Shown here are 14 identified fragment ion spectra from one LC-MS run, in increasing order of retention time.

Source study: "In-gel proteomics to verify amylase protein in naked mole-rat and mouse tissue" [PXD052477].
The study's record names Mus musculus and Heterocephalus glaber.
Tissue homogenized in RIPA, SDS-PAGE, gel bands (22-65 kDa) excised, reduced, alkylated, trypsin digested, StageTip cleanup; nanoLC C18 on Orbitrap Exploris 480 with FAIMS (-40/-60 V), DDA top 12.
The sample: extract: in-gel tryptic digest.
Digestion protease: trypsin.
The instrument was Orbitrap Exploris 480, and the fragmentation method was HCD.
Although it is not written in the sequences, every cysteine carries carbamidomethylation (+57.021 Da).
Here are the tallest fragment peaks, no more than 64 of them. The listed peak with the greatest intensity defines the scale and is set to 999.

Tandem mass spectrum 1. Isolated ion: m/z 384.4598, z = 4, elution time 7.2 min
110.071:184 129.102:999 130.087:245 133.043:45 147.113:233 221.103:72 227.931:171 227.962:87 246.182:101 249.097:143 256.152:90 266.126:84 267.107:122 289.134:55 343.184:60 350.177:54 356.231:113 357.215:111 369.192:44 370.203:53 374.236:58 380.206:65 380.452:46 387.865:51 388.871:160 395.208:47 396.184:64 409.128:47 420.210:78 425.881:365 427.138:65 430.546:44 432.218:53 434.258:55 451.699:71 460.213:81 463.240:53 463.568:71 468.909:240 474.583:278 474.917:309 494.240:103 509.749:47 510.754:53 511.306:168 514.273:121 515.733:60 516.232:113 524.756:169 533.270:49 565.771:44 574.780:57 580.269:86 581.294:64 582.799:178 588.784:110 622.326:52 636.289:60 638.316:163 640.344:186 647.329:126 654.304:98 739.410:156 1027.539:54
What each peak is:
- 147.11: y(1)
- 246.18: y(2)
- 374.24: y(3)
- 511.31: y(4)
- 256.15: y(4)²⁺
- 640.34: y(5)
- 739.41: y(6)
- 370.20: y(6)²⁺
- 434.26: y(7)²⁺
- 1027.54: y(8)
- 514.27: y(8)²⁺
- 343.18: y(8)³⁺
- 582.80: y(9)²⁺
- 388.87: y(9)³⁺
- 647.33: y(10)²⁺
- 474.58: y(11)³⁺
- 581.29: b(9)²⁺
- 387.87: b(9)³⁺
- 430.55: b(10)³⁺
- 463.57: b(11)³⁺
- 129.10: y(1)-H2O
- 130.09: y(1)-NH3
- 356.23: y(3)-H2O
- 357.22: y(3)-NH3
- 622.33: y(5)-H2O
- 638.32: y(10)-H2O²⁺
- 380.21: p-NH3⁴⁺
- 249.10: int. EH-H2O
- 266.13: int. HQ
- 267.11: int. EH
- 289.13: int. CK
- 409.13: int. EHC-H2O
- 427.14: int. EHC
- 110.07: immonium H
- 133.04: immonium C(cam)
- 474.92: y(11)³⁺+i
Matches:
#1 LKEHCKVEHQVK | 0.99
Mods: only the fixed ones | Calculated monoisotopic mass: 1533.8086 Da | Explained intensity: 66% | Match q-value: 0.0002 | From protein: Carboxymethylenebutenolidase homolog (Cmbl, G5B709) | Taxon: Heterocephalus glaber

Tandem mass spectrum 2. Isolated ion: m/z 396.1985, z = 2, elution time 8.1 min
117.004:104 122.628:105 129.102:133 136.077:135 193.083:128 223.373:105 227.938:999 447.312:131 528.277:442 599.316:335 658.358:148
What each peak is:
- 193.08: y(2)
- 528.28: b(4)
- 599.32: b(5)
Matches:
#1 LREEASS | 0.90
Mods: none | Calculated monoisotopic mass: 790.3821 Da | Explained intensity: 33% | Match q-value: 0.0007

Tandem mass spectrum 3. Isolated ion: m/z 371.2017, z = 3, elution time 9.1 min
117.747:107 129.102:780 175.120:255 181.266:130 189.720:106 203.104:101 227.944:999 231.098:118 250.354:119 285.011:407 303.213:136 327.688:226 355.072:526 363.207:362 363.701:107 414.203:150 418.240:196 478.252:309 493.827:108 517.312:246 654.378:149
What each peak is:
- 303.21: y(2)
- 418.24: y(3)
- 517.31: y(4)
- 654.38: y(5)
- 327.69: y(5)²⁺
- 363.21: y(6)²⁺
- 478.25: y(8)²⁺
- 129.10: a(2)
- 203.10: int. TE-CO
- 231.10: int. TE
Matches:
#1 GVTEAHVDRK | 0.99
Mods: none | Calculated monoisotopic mass: 1110.5782 Da | Explained intensity: 47% | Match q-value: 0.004 | From protein: ES1 protein homolog, mitochondrial isoform X1 (CUNH21orf33, A0AAX6P2N6) | Taxon: Heterocephalus glaber

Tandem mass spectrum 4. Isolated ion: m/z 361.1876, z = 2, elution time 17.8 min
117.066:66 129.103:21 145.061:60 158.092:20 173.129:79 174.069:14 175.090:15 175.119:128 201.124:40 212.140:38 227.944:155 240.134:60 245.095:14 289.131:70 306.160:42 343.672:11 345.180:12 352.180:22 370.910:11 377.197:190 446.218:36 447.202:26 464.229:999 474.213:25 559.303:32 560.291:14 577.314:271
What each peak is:
- 175.12: y(1)
- 306.16: y(2)
- 377.20: y(3)
- 464.23: y(4)
- 577.31: y(5)
- 145.06: b(2)
- 345.18: b(4)
- 158.09: y(1)-NH3
- 289.13: y(2)-NH3
- 446.22: y(4)-H2O
- 447.20: y(4)-NH3
- 559.30: y(5)-H2O
- 560.29: y(5)-NH3
- 240.13: b(3)-H2O
- 117.07: a(2)
- 352.18: p-H2O²⁺
- 173.13: int. SL-CO
- 201.12: int. SL
Matches:
#1 GSLSAMR | 0.99
Mods: none | Calculated monoisotopic mass: 720.3589 Da | Explained intensity: 88% | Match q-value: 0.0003 | From protein: Glutathione S-transferase kappa (Gstk1, A0AAX6RII6) | Taxon: Heterocephalus glaber

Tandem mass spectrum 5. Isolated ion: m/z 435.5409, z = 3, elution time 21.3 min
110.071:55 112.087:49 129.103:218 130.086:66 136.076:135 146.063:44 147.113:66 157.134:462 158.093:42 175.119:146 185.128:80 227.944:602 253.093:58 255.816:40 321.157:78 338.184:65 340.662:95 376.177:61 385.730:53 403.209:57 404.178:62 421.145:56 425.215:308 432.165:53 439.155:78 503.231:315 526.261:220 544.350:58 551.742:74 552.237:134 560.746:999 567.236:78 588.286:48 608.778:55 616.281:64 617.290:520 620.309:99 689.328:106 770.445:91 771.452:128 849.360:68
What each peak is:
- 175.12: y(1)
- 338.18: y(2)
- 425.22: y(3)
- 526.26: y(4)
- 689.33: y(5)
- 849.36: y(6)
- 503.23: y(7)²⁺
- 560.75: y(8)²⁺
- 617.29: y(9)²⁺
- 185.13: b(2)
- 616.28: b(5)
- 158.09: y(1)-NH3
- 321.16: y(2)-NH3
- 551.74: y(8)-H2O²⁺
- 552.24: y(8)-NH3²⁺
- 608.78: y(9)-NH3²⁺
- 157.13: a(2)
- 432.17: int. DRC
- 112.09: immonium R-NH3
- 136.08: immonium Y
Matches:
#1 ALDRCYTSYR | 0.99
Mods: only the fixed ones | Calculated monoisotopic mass: 1303.5979 Da | Explained intensity: 65% | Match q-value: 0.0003 | From protein: Hydroxymethylglutaryl-CoA synthase (HMGCS2, G5BV18) | Taxon: Heterocephalus glaber

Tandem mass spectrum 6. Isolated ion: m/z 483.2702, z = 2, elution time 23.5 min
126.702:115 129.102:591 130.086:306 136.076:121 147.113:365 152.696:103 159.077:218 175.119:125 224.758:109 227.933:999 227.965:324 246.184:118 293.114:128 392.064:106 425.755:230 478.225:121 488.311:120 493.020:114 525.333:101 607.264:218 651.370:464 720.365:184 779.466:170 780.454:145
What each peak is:
- 147.11: y(1)
- 246.18: y(2)
- 488.31: y(4)
- 651.37: y(5)
- 779.47: y(6)
- 425.76: y(7)²⁺
- 478.23: b(4)
- 607.26: b(5)
- 720.37: b(6)
- 129.10: y(1)-H2O
- 130.09: y(1)-NH3
- 159.08: a(2)
- 293.11: int. YE
- 136.08: immonium Y
Matches:
#1 DAKYELVK | 0.99
Mods: none | Calculated monoisotopic mass: 964.5229 Da | Explained intensity: 60% | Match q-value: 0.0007

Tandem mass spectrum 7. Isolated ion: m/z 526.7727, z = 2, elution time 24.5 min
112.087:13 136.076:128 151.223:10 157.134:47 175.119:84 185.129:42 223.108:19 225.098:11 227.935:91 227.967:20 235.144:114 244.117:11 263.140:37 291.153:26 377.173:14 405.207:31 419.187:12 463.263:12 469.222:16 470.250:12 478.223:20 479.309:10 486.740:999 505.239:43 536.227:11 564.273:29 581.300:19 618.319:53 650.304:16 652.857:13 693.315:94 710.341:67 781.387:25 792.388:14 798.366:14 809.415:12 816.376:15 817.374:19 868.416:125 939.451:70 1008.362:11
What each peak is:
- 175.12: y(1)
- 377.17: y(3)
- 505.24: y(4)
- 618.32: y(5)
- 781.39: y(6)
- 868.42: y(7)
- 939.45: y(8)
- 185.13: b(2)
- 244.12: y(4)-H2O²⁺
- 157.13: a(2)
- 112.09: immonium R-NH3
- 136.08: immonium Y
Matches:
#1 IASYLQSDR | 0.99
Mods: none | Calculated monoisotopic mass: 1051.5298 Da | Explained intensity: 27% | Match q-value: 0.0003

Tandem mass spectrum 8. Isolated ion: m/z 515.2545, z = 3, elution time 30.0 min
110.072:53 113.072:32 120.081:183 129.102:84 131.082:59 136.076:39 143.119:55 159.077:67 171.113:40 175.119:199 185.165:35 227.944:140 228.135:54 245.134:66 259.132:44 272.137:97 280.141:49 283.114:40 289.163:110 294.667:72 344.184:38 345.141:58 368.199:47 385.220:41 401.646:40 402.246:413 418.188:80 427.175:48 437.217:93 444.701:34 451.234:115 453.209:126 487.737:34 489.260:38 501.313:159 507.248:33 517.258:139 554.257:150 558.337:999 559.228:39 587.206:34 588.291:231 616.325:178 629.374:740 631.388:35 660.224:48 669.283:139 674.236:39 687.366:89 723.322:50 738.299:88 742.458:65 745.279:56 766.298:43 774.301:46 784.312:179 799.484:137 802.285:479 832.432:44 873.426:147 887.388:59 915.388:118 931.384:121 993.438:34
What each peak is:
- 175.12: y(1)
- 289.16: y(2)
- 402.25: y(3)
- 501.31: y(4)
- 558.34: y(5)
- 629.37: y(6)
- 742.46: y(7)
- 799.48: y(8)
- 280.14: b(3)
- 427.18: b(4)
- 587.21: b(5)
- 674.24: b(6)
- 745.28: b(7)
- 802.29: b(8)
- 401.65: b(8)²⁺
- 915.39: b(9)
- 272.14: y(2)-NH3
- 385.22: y(3)-NH3
- 738.30: b(8)-CH4SO
- 774.30: a(8)
- 887.39: a(9)
- 131.08: int. SA-CO
- 143.12: int. GL-CO
- 159.08: int. SA
- 171.11: int. GL
- 228.14: int. IN
- 110.07: immonium H
Matches:
#1 AAHM[Oxidation]CSAGLAGVINR | 0.99
Mods: oxidation on M4 | Calculated monoisotopic mass: 1542.7395 Da | Explained intensity: 58% | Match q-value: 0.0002
Apparently also in the isolation window: TCRVVFDDTYDR, 3+, precursor 516.24. Ions: b(3) 418.19, y(3) 453.21, b(4) 517.26, y(4) 554.26, b(5) 616.33, y(5) 669.28, y(6) 784.31, y(7) 931.38

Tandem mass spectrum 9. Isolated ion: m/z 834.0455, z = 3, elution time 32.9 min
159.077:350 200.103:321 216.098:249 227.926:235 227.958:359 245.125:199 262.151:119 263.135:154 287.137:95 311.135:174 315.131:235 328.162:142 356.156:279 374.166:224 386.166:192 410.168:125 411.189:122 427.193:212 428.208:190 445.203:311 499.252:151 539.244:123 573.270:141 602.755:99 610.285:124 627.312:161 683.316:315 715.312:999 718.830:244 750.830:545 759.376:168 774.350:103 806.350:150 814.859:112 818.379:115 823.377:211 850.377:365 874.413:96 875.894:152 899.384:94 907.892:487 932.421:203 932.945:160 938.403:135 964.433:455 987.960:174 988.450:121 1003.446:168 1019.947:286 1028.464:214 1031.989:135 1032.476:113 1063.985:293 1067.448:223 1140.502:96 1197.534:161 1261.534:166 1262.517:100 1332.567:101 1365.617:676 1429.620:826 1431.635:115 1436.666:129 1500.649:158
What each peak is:
- 262.15: y(2)
- 823.38: y(6)
- 938.40: y(7)
- 1067.45: y(8)
- 602.76: y(9)²⁺
- 1261.53: y(10)
- 1332.57: y(11)
- 1429.62: y(12)
- 715.31: y(12)²⁺
- 1500.65: y(13)
- 750.83: y(13)²⁺
- 814.86: y(14)²⁺
- 850.38: y(15)²⁺
- 907.89: y(16)²⁺
- 964.43: y(17)²⁺
- 1028.46: y(18)²⁺
- 1063.99: y(19)²⁺
- 159.08: b(2)
- 374.17: b(4)
- 445.20: b(5)
- 573.27: b(6)
- 932.42: b(18)²⁺
- 245.13: y(2)-NH3
- 759.38: y(6)-CH4SO
- 806.35: y(6)-NH3
- 1003.45: y(8)-CH4SO
- 1140.50: y(9)-CH4SO
- 1197.53: y(10)-CH4SO
- 1365.62: y(12)-CH4SO
- 683.32: y(12)-CH4SO²⁺
- 718.83: y(13)-CH4SO²⁺
- 818.38: y(15)-CH4SO²⁺
- 875.89: y(16)-CH4SO²⁺
- 899.38: y(16)-NH3²⁺
- 1019.95: y(18)-NH3²⁺
- 1031.99: y(19)-CH4SO²⁺
- 356.16: b(4)-H2O
- 427.19: b(5)-H2O
- 200.10: int. QA
- 216.10: int. SQ
- 287.14: int. SQA
- 315.13: int. DAQ
- 328.16: int. QAQ
- 386.17: int. DAQA
Matches:
#1 TGSQAQLDAQAPAGHEDWEM[Oxidation]VSR | 0.99
Mods: oxidation on M20 | Calculated monoisotopic mass: 2499.1085 Da | Explained intensity: 79% | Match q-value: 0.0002

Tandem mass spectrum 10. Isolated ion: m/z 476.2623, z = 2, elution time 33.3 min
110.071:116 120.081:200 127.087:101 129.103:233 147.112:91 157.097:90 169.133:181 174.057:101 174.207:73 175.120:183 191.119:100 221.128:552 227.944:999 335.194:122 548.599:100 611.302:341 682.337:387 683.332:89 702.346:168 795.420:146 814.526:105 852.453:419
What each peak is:
- 147.11: y(1)
- 335.19: y(3)
- 611.30: y(5)
- 682.34: y(6)
- 795.42: y(7)
- 852.45: y(8)
- 157.10: b(2)
- 129.10: a(2)
- 120.08: immonium F
Matches:
#1 VGLAFESTK | 0.99
Mods: none | Calculated monoisotopic mass: 950.5073 Da | Explained intensity: 41% | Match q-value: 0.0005

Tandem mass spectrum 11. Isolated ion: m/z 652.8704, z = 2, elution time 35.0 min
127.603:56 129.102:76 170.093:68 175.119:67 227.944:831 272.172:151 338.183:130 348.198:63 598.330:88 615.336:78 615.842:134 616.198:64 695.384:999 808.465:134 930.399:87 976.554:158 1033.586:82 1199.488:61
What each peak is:
- 175.12: y(1)
- 598.33: y(6)
- 695.38: y(7)
- 348.20: y(7)²⁺
- 808.47: y(8)
- 976.55: y(10)
- 1033.59: y(11)
- 615.84: y(13)-NH3²⁺
Matches:
#1 GLTGPALPPGTPAR | 0.90
Mods: none | Calculated monoisotopic mass: 1303.7248 Da | Explained intensity: 52% | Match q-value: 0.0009

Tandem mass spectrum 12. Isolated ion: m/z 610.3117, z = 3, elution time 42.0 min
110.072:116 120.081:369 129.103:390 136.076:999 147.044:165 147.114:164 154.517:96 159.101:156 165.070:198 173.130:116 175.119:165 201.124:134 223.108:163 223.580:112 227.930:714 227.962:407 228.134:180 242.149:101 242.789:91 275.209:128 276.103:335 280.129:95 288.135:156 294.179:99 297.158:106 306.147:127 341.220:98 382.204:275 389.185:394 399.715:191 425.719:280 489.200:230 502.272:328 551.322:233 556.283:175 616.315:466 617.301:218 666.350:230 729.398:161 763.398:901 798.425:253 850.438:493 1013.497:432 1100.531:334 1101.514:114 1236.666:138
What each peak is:
- 147.11: y(1)
- 275.21: y(2)
- 551.32: y(4)
- 666.35: y(5)
- 763.40: y(6)
- 382.20: y(6)²⁺
- 850.44: y(7)
- 425.72: y(7)²⁺
- 1013.50: y(8)
- 1100.53: y(9)
- 276.10: b(2)
- 389.19: b(3)
- 502.27: b(4)
- 616.32: b(5)
- 729.40: b(6)
- 129.10: y(1)-H2O
- 798.43: b(7)-H2O
- 173.13: int. LS-CO
- 201.12: int. LS
- 228.13: int. IN
- 341.22: int. LIN
- 489.20: int. PDFE
- 120.08: immonium F
- 136.08: immonium Y
Matches:
#1 M[Oxidation]QLINLSYSPDFEKK | 0.99
Mods: oxidation on M1 | Calculated monoisotopic mass: 1827.9077 Da | Explained intensity: 67% | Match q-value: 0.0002 | From protein: Glutathione S-transferase (LOC101705794, A0AAX6PK27) | Taxon: Heterocephalus glaber

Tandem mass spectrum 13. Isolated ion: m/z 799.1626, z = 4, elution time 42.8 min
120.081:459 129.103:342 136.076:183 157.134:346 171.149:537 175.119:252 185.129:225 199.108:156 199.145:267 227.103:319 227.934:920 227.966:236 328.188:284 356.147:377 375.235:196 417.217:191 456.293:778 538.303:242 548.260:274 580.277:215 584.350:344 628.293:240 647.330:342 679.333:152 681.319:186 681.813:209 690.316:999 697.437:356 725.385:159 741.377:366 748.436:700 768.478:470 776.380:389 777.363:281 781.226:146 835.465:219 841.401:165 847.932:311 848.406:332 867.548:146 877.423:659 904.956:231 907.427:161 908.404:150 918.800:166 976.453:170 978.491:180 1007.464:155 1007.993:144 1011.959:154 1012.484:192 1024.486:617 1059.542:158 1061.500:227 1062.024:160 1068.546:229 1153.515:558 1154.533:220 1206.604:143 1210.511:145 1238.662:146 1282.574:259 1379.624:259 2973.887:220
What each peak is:
- 175.12: y(1)
- 375.24: y(3)
- 538.30: y(4)
- 748.44: y(6)
- 835.47: y(7)
- 1206.60: y(10)
- 847.93: y(15)²⁺
- 904.96: y(16)²⁺
- 978.49: y(17)²⁺
- 199.15: b(2)
- 328.19: b(3)
- 1068.55: b(10)
- 1238.66: b(12)
- 848.41: b(24)³⁺
- 1059.54: y(9)-H2O
- 741.38: b(14)-H2O²⁺
- 171.15: a(2)
- 628.29: int. PKTDEG
- 120.08: immonium F
- 136.08: immonium Y
Matches:
#1 VVELPKTDEGLGFNVM[Oxidation]GGKEQNSPIYISR | 0.90
Mods: oxidation on M16 | Calculated monoisotopic mass: 3192.6125 Da | Explained intensity: 30% | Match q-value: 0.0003
Apparently also in the isolation window: HHAAYVNNLNATEEKYQEALVKGDVTTQVALQPALR, 5+, precursor 799.22. Ions: y(4) 456.29, y(5) 584.35, b(6) 679.33, y(6) 697.44, y(7) 768.48

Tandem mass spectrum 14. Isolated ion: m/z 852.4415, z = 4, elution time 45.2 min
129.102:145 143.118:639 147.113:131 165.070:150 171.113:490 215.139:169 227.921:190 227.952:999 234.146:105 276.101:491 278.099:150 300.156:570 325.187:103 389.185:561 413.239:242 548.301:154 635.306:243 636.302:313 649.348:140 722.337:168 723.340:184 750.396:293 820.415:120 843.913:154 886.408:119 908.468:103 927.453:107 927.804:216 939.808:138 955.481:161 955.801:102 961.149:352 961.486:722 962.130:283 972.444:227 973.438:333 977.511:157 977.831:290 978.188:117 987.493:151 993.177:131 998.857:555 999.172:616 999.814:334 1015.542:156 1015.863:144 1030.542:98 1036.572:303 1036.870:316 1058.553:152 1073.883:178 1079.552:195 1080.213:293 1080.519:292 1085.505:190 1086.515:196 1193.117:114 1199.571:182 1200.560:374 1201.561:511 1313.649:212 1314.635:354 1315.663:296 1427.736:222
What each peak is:
- 147.11: y(1)
- 234.15: y(2)
- 548.30: y(5)
- 649.35: y(6)
- 750.40: y(7)
- 908.47: y(9)
- 927.45: y(25)³⁺
- 961.15: y(26)³⁺
- 998.86: y(27)³⁺
- 1079.55: y(29)³⁺
- 171.11: b(2)
- 300.16: b(3)
- 413.24: b(4)
- 1193.12: b(21)²⁺
- 1058.55: b(29)³⁺
- 129.10: y(1)-H2O
- 820.42: b(15)-H2O²⁺
- 143.12: a(2)
- 961.49: y(26)³⁺+i
Matches:
#1 GLEILTDM[Oxidation]SRPVELSDRETLLNSATTSLNSK | 0.90
Mods: oxidation on M8 | Calculated monoisotopic mass: 3405.7297 Da | Explained intensity: 32% | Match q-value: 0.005